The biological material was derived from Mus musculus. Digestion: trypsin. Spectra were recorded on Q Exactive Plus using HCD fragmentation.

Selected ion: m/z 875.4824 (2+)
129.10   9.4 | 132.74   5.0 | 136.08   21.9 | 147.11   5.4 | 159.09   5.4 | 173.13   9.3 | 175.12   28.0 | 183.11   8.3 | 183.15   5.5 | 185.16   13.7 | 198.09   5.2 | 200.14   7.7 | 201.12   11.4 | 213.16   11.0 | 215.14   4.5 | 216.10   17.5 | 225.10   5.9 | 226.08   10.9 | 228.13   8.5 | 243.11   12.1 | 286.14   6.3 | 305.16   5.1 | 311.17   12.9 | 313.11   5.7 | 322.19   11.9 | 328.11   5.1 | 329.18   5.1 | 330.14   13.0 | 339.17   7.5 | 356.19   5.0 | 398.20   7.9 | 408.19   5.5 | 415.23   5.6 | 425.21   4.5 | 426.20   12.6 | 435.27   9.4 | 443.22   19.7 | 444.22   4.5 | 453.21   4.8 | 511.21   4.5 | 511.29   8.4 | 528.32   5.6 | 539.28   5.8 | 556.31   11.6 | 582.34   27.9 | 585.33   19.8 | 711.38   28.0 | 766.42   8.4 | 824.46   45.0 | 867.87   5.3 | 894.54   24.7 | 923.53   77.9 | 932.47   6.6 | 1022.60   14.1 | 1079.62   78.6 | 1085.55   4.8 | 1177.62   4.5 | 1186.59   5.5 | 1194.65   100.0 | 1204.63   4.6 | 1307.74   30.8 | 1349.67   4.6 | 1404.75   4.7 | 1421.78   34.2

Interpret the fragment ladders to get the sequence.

Precursor at m/z 875.4824 and 2+, hence neutral mass 1748.950 Da.

With water plus a proton (19.018) as the starting point, the y ladder from the C-terminus reads:
y1 175.12: +156.10 = R
y2 322.19: +147.07 = F
y3 435.27: +113.08 = L/I
y4 582.34: +147.07 = F
y5 711.38: +129.04 = E
y6 824.46: +113.08 = L/I
y7 923.53: +99.07 = V
y8 1022.60: +99.07 = V
y9 1079.62: +57.02 = G
y10 1194.65: +115.03 = D
y11 1307.74: +113.09 = L/I
y12 1421.78: +114.04 = N
What remains between the final y ion and the whole peptide (MH+)? 328.18 = an unassigned stretch

The b series goes from the N-terminus, and its starting value is a proton (1.007):
b2 201.12: +200.11 = a mass that would fit L/I + S, or T + V
b3 329.18: +128.06 = Q
b4 443.22: +114.04 = N
b5 556.31: +113.09 = L/I

The steps fix {200.11}QNLDGVVLEFLFR, where a mass stands for residues that they leave open. Each L may be isoleucine.

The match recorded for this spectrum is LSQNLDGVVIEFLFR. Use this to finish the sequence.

- LS: calculated 200.116, observed 200.11
Peptide mass: 1748.946 Da (calculated).

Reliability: very high
Identified fragments:
- y(1) +R, 175.12
- y(2) +F, 322.19
- y(3) +L, 435.27
- y(4) +F, 582.34
- y(5) +E, 711.38
- y(6) +I, 824.46
- y(7) +V, 923.53
- y(8) +V, 1022.60
- y(9) +G, 1079.62
- y(10) +D, 1194.65
- y(11) +L, 1307.74
- y(12) +N, 1421.78
- b(2) +LS, 201.12
- b(3) +Q, 329.18
- b(4) +N, 443.22
- b(5) +L, 556.31
- y(2)-NH3, 305.16
- y(10)-NH3, 1177.62
- y(12)-NH3, 1404.75
- y(13)-H2O++, 766.42
- b(2)-H2O, 183.11
- b(3)-H2O, 311.17
- b(4)-H2O, 425.21
- b(4)-NH3, 426.20
- b(5)-NH3, 539.28
- a(2), 173.13
- a(4), 415.23
- a(5), 528.32
- internal VI-CO, 185.16
- internal SQ-H2O, 198.09
- internal NL-CO, 200.14
- internal VI, 213.16
- internal SQ, 216.10
- internal NL, 228.13
- internal QN, 243.11
- internal LDG, 286.14
- internal SQN, 330.14
- internal QNL, 356.19